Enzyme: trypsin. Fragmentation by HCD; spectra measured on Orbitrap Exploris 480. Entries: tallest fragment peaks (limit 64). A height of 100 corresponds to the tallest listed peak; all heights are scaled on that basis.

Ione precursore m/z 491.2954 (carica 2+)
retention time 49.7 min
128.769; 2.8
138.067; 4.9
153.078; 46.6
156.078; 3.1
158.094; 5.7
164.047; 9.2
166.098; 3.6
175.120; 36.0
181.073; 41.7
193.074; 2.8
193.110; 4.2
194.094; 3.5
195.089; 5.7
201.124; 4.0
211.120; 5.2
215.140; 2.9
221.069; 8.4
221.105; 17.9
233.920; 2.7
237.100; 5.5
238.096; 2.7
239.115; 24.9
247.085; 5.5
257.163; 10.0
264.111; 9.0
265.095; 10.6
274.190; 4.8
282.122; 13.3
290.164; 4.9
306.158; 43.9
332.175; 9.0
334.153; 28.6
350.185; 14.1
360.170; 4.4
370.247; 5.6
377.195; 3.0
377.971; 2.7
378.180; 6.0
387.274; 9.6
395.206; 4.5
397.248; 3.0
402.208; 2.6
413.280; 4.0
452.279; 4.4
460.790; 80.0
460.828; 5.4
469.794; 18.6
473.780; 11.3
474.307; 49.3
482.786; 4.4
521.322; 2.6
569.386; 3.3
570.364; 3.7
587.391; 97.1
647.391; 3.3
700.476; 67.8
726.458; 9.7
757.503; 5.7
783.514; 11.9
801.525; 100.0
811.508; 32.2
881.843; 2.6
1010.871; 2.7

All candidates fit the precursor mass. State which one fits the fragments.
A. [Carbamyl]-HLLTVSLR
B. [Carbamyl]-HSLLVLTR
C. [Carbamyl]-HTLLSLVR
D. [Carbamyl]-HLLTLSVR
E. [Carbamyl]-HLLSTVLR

C, sequence [Carbamyl]-HTLLSLVR.

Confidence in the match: 0.90
Assignments:
| m/z | ion |
|---|---|
| 801.525 | y7 |
| 587.391 | y5 |
| 700.476 | y6 |
| 474.307 | y4 |
| 153.078 | a1 |
| 181.073 | b1 |
| 175.120 | y1 |
| 282.122 | b2 |
| 783.514 | y7-H2O |
| 257.163 | y2-NH3 |
| 387.274 | y3 |
| 264.111 | b2-H2O |
| 158.094 | y1-NH3 |
| 370.247 | y3-NH3 |
| 274.190 | y2 |
| 395.206 | b3 |
| 482.786 | precursor-NH3(2+) |
| 201.124 | int(LS) |
| 413.280 | int(LSLV) |
| 570.364 | y5-NH3 |
| 569.386 | y5-H2O |
| 377.195 | b3-H2O |
| 215.140 | int(TL) |